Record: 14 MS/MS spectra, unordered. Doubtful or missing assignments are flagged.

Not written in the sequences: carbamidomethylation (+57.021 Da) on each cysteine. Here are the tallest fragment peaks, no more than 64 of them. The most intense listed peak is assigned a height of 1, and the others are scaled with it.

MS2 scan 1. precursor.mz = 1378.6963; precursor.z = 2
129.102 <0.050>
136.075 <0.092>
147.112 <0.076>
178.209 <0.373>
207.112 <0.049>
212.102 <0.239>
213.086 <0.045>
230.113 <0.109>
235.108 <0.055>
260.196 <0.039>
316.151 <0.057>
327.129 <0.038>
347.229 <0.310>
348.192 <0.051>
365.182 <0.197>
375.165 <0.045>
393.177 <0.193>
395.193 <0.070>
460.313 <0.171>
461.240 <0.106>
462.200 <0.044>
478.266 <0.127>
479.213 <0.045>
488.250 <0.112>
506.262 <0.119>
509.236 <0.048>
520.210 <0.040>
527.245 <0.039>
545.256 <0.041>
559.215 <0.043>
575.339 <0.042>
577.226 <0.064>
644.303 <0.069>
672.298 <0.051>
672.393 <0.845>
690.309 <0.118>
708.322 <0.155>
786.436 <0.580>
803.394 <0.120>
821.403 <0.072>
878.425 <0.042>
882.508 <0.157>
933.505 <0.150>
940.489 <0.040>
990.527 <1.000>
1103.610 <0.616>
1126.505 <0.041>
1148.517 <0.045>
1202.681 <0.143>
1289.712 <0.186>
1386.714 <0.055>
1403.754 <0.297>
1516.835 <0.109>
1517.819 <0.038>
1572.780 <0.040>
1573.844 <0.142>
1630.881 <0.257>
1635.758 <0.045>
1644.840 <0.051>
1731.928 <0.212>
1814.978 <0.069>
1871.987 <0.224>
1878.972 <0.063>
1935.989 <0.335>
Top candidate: GTAYISDIGM[+15.9949]TGGLNSVIGFNPDISLK (99%)
Precursor neutral mass: 2755.378 Da
Peak annotations: 990.527 is y9; 672.393 is y6; 1103.610 is y10; 786.436 is y7; 1935.989 is y19; 347.229 is y3; 1403.754 is y13; 1630.881 is y16; 212.102 is b3-H2O; 1871.987 is y19-CH4SO; 1731.928 is y17; 365.182 is a4; 393.177 is b4; 1289.712 is y12; 460.313 is y4; 708.322 is b7; 933.505 is y8; 1202.681 is y11; 478.266 is a5; 803.394 is b8-H2O; 506.262 is b5; 690.309 is b7-H2O; 488.250 is b5-H2O; 230.113 is b3; 1516.835 is y14; 136.075 is imm. Y; 147.112 is y1; 821.403 is b8; 1814.978 is y18-CH4SO; 1878.972 is y18; 316.151 is internal ISD; 235.108 is internal AY; 1386.714 is y13-NH3; 348.192 is internal AYI; 129.102 is y1-H2O; 207.112 is internal AY-CO; 375.165 is b4-H2O; 479.213 is internal YISD; 1635.758 is b17-H2O; 213.086 is internal PD; 878.425 is b9; 575.339 is y5; 1126.505 is b11; 260.196 is y2; 1517.819 is y14 isotope; 327.129 is internal NPD

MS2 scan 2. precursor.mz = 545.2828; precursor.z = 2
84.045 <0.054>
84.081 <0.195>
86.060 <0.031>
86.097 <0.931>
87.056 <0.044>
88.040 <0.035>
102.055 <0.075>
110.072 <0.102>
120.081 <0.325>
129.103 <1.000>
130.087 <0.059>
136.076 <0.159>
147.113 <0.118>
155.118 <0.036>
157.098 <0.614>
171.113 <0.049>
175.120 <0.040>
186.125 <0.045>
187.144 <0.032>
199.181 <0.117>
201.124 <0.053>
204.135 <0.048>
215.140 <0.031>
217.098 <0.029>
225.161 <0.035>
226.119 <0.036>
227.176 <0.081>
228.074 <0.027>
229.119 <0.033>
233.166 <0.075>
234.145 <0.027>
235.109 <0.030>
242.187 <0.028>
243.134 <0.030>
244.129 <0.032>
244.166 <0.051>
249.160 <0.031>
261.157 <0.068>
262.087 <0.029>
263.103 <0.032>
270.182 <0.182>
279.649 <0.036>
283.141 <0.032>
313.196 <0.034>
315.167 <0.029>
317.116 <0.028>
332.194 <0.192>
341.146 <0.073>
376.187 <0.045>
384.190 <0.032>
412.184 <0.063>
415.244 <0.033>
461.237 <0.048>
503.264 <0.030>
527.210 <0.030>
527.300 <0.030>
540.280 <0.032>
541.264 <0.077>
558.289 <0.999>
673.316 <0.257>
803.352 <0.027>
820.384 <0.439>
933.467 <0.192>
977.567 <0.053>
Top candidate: [+42.0106]-ILFDPENAK with an M+1 precursor (90%)
Precursor neutral mass: 1088.551 Da (M+1 peak)
Peak annotations: 129.103 is y1-H2O; 558.289 is y5; 86.097 is imm. L/I; 820.384 is y7; 120.081 is imm. F; 673.316 is y6; 84.081 is imm. K-NH3; 332.194 is y3; 933.467 is y8; 147.113 is y1; 541.264 is y5-NH3; 102.055 is imm. E; 233.166 is internal LF-CO; 341.146 is internal PEN; 261.157 is internal LF; 412.184 is internal PENA; 130.087 is y1-NH3; 84.045 is imm. E-H2O; 201.124 is y2-NH3; 461.237 is y4; 376.187 is internal LFD; 87.056 is imm. N; 279.649 is y5++; 88.040 is imm. D; 263.103 is internal FD; 540.280 is y5-H2O; 235.109 is internal FD-CO; 315.167 is y3-NH3; 803.352 is y7-NH3

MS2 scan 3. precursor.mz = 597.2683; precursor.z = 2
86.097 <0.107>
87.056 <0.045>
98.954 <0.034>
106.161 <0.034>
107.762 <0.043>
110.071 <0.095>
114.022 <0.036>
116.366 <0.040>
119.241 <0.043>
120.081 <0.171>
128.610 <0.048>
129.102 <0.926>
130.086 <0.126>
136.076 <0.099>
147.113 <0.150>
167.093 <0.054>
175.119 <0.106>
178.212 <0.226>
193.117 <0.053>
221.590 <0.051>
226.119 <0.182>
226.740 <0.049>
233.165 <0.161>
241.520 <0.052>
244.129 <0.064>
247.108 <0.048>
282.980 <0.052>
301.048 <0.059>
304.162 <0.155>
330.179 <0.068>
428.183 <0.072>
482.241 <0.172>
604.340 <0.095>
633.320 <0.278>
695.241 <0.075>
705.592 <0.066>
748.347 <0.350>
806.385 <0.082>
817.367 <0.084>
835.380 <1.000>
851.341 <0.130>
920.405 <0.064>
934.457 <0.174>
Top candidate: none found
Precursor neutral mass: 1192.522 Da

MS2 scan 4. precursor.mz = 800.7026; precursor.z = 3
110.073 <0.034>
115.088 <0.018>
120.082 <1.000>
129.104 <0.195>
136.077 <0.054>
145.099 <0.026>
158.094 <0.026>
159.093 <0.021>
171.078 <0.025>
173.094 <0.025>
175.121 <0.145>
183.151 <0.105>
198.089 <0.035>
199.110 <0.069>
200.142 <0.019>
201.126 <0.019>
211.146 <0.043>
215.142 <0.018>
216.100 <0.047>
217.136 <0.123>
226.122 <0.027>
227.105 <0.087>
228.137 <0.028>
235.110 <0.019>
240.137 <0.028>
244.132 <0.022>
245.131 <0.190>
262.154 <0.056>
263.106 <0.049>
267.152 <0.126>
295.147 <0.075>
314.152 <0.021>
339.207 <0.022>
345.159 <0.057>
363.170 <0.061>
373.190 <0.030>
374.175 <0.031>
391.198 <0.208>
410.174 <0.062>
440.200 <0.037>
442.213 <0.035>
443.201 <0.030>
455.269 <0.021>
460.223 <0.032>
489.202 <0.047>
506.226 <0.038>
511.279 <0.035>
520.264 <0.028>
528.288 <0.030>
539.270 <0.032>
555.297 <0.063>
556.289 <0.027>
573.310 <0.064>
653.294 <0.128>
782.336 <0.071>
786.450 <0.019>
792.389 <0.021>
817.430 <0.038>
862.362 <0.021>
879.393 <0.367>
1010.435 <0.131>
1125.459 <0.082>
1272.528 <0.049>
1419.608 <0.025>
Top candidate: QSFPIP[+15.9949]FFFFDMPEFDSER with an M+1 precursor (75%); or QSFPIPFFFFDM[+15.9949]PEFDSER with an M+1 precursor (20%)
Precursor neutral mass: 2399.086 Da (M+1 peak)
Peak annotations under the best match: 120.082 is imm. F; 879.393 is y7; 391.198 is y3; 245.131 is internal FP; 175.121 is y1; 1010.435 is y8; 653.294 is y5; 267.152 is internal FF-CO; 217.136 is internal FP-CO; 183.151 is internal PI-CO; 227.105 is internal PE; 1125.459 is y9; 295.147 is internal FF; 782.336 is y6; 199.110 is internal PE-CO; 573.310 is b5; 555.297 is b5-H2O; 410.174 is internal FFD; 363.170 is b3; 345.159 is b3-H2O; 1272.528 is y10; 263.106 is internal FD; 216.100 is b2; 489.202 is y4-NH3; 211.146 is internal PI; 506.226 is y4; 440.200 is y7++; 198.089 is b2-H2O; 442.213 is b4-H2O; 460.223 is b4; 374.175 is y3-NH3; 443.201 is b4-NH3; 373.190 is y3-H2O; 158.094 is y1-NH3; 1419.608 is y11; 862.362 is y7-NH3; 235.110 is internal SF

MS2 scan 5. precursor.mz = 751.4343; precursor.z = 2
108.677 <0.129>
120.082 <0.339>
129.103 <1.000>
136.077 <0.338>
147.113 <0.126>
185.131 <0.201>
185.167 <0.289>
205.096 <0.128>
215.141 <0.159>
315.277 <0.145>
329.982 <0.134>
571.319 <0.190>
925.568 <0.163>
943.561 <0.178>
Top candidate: no peptide assigned
Precursor neutral mass: 1500.854 Da

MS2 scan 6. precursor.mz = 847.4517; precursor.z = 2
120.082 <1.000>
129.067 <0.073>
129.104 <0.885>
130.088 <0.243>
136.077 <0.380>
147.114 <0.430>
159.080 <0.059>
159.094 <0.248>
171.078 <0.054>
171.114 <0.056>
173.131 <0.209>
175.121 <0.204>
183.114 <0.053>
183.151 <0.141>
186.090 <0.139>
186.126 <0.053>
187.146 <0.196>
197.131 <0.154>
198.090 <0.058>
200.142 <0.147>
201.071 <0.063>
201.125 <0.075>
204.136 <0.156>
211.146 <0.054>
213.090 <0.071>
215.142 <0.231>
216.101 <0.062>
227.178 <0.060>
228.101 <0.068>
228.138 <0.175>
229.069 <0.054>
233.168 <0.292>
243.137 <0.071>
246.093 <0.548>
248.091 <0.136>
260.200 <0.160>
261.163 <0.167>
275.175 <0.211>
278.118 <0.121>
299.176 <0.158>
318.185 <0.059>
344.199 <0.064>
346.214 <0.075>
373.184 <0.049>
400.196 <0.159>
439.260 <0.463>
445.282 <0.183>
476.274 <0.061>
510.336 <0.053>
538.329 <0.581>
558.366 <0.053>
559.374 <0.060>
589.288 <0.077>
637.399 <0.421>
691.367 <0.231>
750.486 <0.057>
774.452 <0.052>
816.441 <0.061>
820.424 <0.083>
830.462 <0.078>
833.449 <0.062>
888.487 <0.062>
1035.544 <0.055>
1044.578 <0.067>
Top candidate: no peptide assigned
Precursor neutral mass: 1692.889 Da

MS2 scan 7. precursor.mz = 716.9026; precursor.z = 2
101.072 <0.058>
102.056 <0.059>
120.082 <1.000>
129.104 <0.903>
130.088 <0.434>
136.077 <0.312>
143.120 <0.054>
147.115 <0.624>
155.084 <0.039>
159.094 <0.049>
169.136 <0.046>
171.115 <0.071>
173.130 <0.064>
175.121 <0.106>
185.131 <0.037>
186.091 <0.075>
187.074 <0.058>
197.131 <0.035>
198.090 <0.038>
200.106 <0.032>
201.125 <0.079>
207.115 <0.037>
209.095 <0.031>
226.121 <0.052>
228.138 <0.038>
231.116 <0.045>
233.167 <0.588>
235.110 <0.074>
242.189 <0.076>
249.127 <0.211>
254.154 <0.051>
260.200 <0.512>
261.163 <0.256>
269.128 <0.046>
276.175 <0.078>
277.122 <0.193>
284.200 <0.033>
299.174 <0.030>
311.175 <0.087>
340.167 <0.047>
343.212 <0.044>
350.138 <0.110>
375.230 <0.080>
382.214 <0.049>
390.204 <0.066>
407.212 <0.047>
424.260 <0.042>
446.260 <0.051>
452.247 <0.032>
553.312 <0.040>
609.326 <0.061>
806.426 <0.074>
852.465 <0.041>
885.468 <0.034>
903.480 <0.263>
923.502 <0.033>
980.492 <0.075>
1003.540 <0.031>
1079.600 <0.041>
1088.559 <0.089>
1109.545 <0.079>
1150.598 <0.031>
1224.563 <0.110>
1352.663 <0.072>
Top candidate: no confident match
Precursor neutral mass: 1431.791 Da

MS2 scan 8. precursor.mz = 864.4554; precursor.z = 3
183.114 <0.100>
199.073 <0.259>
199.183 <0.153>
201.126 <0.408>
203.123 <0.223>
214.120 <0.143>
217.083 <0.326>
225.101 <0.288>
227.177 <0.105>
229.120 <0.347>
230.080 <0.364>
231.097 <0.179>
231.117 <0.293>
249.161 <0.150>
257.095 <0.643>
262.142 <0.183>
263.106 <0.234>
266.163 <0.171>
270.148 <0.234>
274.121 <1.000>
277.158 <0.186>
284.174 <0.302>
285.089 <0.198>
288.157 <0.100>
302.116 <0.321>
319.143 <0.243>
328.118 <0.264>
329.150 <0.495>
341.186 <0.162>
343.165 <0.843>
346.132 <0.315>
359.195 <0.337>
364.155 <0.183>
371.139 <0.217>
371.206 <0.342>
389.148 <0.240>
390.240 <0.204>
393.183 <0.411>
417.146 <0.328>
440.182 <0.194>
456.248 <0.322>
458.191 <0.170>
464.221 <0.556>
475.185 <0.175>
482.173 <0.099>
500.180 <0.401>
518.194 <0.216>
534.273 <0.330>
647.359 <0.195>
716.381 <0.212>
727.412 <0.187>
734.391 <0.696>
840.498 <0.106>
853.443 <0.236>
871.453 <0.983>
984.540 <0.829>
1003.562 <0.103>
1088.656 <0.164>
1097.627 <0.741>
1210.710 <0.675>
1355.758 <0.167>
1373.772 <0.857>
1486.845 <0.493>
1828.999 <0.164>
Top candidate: [+42.0106]-QFDTEVNDLLYLIIHSLYSHK with an M+1 precursor (60%); or [+42.0106]-Q[+0.9840]FDTEVNDLLYLIIHSLYSHK (30%); or [+42.0106]-QFDTEVN[+0.9840]DLLYLIIHSLYSHK (5%)
Precursor neutral mass: 2590.344 Da (M+1 peak)
Peak annotations under the best match: 871.453 is y7; 1373.772 is y11; 343.165 is internal EVN; 984.540 is y8; 1097.627 is y9; 734.391 is y6; 1210.710 is y10; 329.150 is internal VND; 1486.845 is y12; 371.206 is y3; 534.273 is y4; 456.248 is internal NDLL; 346.132 is internal DTE; 284.174 is y2; 328.118 is internal DTE-H2O; 853.443 is y7-H2O; 716.381 is y6-H2O; 390.240 is internal LLY; 647.359 is y5; 364.155 is internal FDT; 266.163 is y2-H2O; 458.191 is internal EVND; 1355.758 is y11-H2O; 1828.999 is y15

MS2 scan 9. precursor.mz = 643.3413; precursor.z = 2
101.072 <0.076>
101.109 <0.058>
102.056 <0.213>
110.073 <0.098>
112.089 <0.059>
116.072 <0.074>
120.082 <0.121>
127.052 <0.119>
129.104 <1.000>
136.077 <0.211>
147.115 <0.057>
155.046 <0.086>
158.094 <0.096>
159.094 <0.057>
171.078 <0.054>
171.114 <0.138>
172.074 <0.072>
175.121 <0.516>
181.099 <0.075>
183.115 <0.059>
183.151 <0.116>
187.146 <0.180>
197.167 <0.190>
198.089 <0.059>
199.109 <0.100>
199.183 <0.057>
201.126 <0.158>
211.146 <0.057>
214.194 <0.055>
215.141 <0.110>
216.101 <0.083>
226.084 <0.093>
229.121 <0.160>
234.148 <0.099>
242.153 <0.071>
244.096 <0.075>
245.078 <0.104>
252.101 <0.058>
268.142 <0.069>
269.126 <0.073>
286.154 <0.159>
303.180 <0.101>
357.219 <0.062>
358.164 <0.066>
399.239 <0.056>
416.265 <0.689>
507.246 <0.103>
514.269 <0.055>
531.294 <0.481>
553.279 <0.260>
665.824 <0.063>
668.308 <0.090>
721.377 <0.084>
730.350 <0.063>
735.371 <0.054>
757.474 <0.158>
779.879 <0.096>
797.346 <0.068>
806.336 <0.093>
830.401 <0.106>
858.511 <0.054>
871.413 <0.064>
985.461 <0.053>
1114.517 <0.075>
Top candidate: RELLN[+0.9840]GAN[+0.9840]QIR (60%); or RELLNGAN[+0.9840]QIR with an M+1 precursor (20%); or RELLN[+0.9840]GANQ[+0.9840]IR (10%)
Precursor neutral mass: 1284.668 Da
Peak annotations under the best match: 416.265 is y3; 175.121 is y1; 531.294 is y4; 102.056 is imm. E; 286.154 is b2; 158.094 is y1-NH3; 101.072 is imm. Q; 244.096 is internal N[+0.9840]GA; 269.126 is b2-NH3; 268.142 is b2-H2O; 112.089 is imm. R-NH3; 399.239 is b3; 514.269 is y4-NH3

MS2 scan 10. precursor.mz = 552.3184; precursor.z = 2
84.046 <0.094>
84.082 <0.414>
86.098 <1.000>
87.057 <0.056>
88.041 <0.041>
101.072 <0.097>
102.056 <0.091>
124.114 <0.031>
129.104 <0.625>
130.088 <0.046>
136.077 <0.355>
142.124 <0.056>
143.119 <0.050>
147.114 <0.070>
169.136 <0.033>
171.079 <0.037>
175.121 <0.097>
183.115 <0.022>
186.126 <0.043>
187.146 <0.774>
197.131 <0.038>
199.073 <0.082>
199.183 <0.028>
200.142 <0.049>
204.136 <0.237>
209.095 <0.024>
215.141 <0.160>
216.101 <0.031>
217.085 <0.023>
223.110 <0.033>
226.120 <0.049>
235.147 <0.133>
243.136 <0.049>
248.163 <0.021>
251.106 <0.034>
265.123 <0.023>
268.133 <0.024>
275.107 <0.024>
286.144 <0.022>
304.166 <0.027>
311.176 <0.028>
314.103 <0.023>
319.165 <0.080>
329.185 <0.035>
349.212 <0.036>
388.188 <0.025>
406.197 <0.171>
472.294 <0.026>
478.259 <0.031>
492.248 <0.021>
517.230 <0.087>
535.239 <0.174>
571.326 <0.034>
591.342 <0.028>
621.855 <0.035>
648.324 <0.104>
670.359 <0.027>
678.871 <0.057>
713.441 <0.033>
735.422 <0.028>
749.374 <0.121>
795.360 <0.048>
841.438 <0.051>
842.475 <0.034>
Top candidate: no peptide assigned
Precursor neutral mass: 1102.622 Da

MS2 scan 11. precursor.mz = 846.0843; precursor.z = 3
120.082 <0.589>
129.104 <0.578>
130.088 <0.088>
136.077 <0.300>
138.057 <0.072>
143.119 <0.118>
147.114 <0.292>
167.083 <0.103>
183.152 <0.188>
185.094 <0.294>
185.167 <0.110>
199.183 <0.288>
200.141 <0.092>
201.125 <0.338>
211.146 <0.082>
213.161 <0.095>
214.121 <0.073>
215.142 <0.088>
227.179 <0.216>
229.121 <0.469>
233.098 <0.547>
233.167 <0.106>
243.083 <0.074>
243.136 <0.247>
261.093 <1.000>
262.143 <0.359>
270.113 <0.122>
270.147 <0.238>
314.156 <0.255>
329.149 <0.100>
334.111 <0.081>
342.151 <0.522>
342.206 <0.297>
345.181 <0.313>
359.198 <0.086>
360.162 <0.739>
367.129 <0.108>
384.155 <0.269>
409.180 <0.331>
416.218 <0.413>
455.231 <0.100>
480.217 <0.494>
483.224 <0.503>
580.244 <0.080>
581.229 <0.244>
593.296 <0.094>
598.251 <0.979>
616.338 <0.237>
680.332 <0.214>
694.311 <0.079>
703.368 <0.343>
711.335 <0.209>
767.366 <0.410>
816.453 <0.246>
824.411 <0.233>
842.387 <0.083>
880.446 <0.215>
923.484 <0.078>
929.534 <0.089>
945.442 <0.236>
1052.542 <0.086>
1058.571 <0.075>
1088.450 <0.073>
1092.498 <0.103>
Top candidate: EMVMPGDNVDIIVELISSIAM[+15.9949]DK with an M+1 precursor (60%); or EMVMPGDN[+0.9840]VDIIVELISSIAM[+15.9949]DK (35%)
Precursor neutral mass: 2535.231 Da (M+1 peak)
Peak annotations under the best match: 261.093 is b2; 598.251 is internal PGDNVD; 360.162 is b3; 129.104 is y1-H2O; 233.098 is a2; 342.151 is b3-H2O; 483.224 is internal PGDNV; 480.217 is y4; 416.218 is y4-CH4SO; 767.366 is y7; 262.143 is y2; 703.368 is y7-CH4SO; 409.180 is y3; 345.181 is y3-CH4SO; 342.206 is internal DII; 147.114 is y1; 384.155 is internal PGDN; 816.453 is y8-CH4SO; 616.338 is y6-CH4SO; 880.446 is y8; 680.332 is y6; 270.113 is internal PGD; 329.149 is internal DNV; 929.534 is y9-CH4SO; 130.088 is y1-NH3; 359.198 is internal SSIA; 334.111 is internal AM[+15.9949]D; 1058.571 is y10-CH4SO; 243.083 is b2-H2O; 1088.450 is b10

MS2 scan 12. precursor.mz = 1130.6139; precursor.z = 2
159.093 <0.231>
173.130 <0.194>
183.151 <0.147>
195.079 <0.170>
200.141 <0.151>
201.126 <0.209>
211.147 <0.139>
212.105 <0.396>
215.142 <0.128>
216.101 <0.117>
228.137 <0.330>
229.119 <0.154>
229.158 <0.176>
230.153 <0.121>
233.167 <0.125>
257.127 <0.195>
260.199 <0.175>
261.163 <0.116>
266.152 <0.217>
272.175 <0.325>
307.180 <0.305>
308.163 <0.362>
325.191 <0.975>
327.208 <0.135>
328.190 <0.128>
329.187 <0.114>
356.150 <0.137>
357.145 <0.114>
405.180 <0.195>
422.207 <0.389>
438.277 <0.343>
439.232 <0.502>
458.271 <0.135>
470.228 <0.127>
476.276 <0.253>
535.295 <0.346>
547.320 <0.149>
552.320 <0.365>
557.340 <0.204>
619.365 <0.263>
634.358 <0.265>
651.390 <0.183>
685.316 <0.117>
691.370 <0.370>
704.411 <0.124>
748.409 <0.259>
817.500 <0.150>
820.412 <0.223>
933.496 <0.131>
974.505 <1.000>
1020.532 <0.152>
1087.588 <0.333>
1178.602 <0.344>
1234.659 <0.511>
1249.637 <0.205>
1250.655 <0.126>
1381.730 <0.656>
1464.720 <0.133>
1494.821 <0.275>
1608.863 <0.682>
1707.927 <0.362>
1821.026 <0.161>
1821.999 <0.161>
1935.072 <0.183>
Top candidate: NPLNLVNLFFIPEEFSLPR with an M+1 precursor (90%)
Precursor neutral mass: 2259.213 Da (M+1 peak)
Peak annotations: 974.505 is y8; 325.191 is b3; 1608.863 is y13; 1381.730 is y11; 1234.659 is y10; 439.232 is b4; 212.105 is b2; 422.207 is b4-NH3; 691.370 is y11++; 552.320 is b5; 308.163 is b3-NH3; 1707.927 is y14; 535.295 is b5-NH3; 438.277 is internal PLNL; 1087.588 is y9; 228.137 is internal LN; 272.175 is y2; 307.180 is b3-H2O; 1494.821 is y12; 634.358 is b6-NH3; 619.365 is y5; 748.409 is y6; 201.126 is internal SL; 173.130 is internal SL-CO; 1935.072 is y16; 651.390 is b6; 195.079 is b2-NH3; 1821.026 is y15; 200.141 is internal LN-CO; 183.151 is internal PL-CO; 211.147 is internal PL; 356.150 is internal PEE; 327.208 is internal NLV; 233.167 is internal LF-CO; 261.163 is internal LF

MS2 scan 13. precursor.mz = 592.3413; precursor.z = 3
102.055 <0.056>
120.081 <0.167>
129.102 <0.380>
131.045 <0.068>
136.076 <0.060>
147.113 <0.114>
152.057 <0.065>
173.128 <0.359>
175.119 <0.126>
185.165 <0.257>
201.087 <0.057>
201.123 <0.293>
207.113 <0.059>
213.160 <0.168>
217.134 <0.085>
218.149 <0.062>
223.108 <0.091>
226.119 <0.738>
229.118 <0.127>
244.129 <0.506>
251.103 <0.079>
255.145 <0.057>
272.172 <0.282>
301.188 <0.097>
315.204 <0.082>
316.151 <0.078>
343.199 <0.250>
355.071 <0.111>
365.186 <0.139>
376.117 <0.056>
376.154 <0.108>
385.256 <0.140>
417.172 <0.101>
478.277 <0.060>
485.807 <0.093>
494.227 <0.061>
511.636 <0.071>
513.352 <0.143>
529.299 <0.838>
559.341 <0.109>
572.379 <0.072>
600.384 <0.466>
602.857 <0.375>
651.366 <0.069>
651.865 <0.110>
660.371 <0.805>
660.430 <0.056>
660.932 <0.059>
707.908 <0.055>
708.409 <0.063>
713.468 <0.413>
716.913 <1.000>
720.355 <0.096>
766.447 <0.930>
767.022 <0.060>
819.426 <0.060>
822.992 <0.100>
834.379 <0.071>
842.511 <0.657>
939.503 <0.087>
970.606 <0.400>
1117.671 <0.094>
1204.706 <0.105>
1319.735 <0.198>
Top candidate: [+42.0106]-SIVIDSFKEISKIPR with an M+1 precursor (99%)
Precursor neutral mass: 1774.002 Da (M+1 peak)
Peak annotations: 716.913 is y12++; 766.447 is y13++; 660.371 is y11++; 842.511 is y7; 600.384 is y5; 713.468 is y6; 970.606 is y8; 602.857 is y10++; 173.128 is internal IS-CO; 201.123 is internal IS; 272.172 is y2; 185.165 is internal IV-CO; 1319.735 is y11; 213.160 is internal IV; 120.081 is imm. F; 513.352 is y4; 385.256 is y3; 229.118 is internal ID; 175.119 is y1; 651.865 is y11-H2O++ isotope; 559.341 is y9++; 1204.706 is y10; 822.992 is y14++; 1117.671 is y9; 485.807 is y8++; 316.151 is internal IDS; 651.366 is y11-H2O++; 708.409 is y12-H2O++ isotope; 478.277 is y12+++; 255.145 is y2-NH3; 102.055 is a1; 707.908 is y12-H2O++

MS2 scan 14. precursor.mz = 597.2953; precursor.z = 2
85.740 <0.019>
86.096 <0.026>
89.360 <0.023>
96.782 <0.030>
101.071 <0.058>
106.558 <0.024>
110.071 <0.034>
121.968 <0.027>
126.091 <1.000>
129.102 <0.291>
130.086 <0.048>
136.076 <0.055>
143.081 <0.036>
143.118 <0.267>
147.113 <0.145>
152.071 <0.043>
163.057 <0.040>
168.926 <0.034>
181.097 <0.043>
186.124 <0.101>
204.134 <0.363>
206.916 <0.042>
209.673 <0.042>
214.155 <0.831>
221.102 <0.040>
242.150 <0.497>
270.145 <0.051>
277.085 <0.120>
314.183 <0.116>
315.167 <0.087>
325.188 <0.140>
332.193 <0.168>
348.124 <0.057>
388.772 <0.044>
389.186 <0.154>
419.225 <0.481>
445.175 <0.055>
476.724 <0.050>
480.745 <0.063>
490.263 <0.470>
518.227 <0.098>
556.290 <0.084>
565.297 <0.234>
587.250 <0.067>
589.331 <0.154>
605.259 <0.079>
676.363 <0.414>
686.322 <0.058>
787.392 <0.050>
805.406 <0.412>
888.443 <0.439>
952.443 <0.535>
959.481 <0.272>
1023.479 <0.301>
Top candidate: [+42.0106]-KAM[+15.9949]ESVASQGK (99%)
Precursor neutral mass: 1192.576 Da
Peak annotations: 214.155 is a2; 952.443 is y9; 242.150 is b2; 419.225 is y4; 490.263 is y5; 888.443 is y9-CH4SO; 676.363 is y7; 805.406 is y8; 204.134 is y2; 1023.479 is y10; 129.102 is y1-H2O; 959.481 is y10-CH4SO; 143.118 is a1; 565.297 is parent-CH4SO++; 332.193 is y3; 389.186 is b3; 589.331 is y6; 147.113 is y1; 325.188 is b3-CH4SO; 277.085 is internal M[+15.9949]E; 314.183 is y3-H2O; 186.124 is y2-H2O; 518.227 is b4; 315.167 is y3-NH3; 605.259 is b5; 587.250 is b5-H2O; 101.071 is imm. Q; 686.322 is b6-H2O; 348.124 is internal AM[+15.9949]E; 476.724 is y9++; 787.392 is y8-H2O; 130.086 is y1-NH3

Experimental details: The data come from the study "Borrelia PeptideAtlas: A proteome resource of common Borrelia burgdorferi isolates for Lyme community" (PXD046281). Source organism: Borreliella burgdorferi.